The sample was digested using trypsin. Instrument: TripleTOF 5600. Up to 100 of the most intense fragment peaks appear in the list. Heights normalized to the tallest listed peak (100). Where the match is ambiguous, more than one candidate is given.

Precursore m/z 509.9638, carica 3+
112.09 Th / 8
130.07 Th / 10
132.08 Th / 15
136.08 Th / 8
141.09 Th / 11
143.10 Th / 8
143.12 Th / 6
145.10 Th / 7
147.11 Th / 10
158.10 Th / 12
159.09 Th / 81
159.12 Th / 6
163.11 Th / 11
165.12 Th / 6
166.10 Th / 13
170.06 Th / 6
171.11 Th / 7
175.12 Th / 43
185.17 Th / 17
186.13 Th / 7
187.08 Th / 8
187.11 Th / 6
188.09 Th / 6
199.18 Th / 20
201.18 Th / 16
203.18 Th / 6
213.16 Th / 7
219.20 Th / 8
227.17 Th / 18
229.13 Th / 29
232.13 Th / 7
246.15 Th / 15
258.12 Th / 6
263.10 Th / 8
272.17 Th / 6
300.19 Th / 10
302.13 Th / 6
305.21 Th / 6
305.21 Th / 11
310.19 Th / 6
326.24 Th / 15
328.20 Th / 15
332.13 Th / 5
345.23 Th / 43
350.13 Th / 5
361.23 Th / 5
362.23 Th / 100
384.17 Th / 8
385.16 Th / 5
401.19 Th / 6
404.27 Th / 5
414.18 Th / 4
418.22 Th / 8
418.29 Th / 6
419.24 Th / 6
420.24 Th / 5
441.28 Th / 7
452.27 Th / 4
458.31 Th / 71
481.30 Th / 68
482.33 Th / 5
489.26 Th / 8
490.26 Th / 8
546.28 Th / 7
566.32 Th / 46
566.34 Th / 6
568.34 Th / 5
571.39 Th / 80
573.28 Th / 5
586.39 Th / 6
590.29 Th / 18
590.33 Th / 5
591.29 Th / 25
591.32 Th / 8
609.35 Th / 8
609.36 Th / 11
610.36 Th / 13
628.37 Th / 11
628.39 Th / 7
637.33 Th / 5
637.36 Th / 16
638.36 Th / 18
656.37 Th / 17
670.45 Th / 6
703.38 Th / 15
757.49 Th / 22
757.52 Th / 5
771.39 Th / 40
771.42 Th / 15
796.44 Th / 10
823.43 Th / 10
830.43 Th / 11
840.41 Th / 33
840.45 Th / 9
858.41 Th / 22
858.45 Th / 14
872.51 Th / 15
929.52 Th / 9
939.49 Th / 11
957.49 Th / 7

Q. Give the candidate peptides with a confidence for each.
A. [+304.2054]-GFFDSVLLVAR
Match confidence: 0.99

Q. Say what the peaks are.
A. R-NH3 immonium 112.09, VA-CO internal 143.12, VA internal 171.11, y1 175.12, SV internal 187.11, VL internal 213.16, LL internal 227.17, y2-NH3 229.13, y2 246.15, FD internal 263.10, SVL internal 300.19, DSV internal 302.13, tag ion 305.21, VLL internal 326.24, y3-NH3 328.20, y3 345.23, FDS internal 350.13, b1 362.23, y4-NH3 441.28, y4 458.31, a2 481.30, y5 571.39, a3 628.37, b3-H2O 638.36, b3 656.37, y6 670.45, y7 757.49, b4 771.39, a5 830.43, b5-H2O 840.41, b5 858.45, y8 872.51, b6-H2O 939.49, b6 957.49
Probable second peptide in the scan: [+304.2054]-GFGAWITAWGR (3+), giving y3 418.22, y4 489.26, b3 566.32, y6 703.38, b5 823.43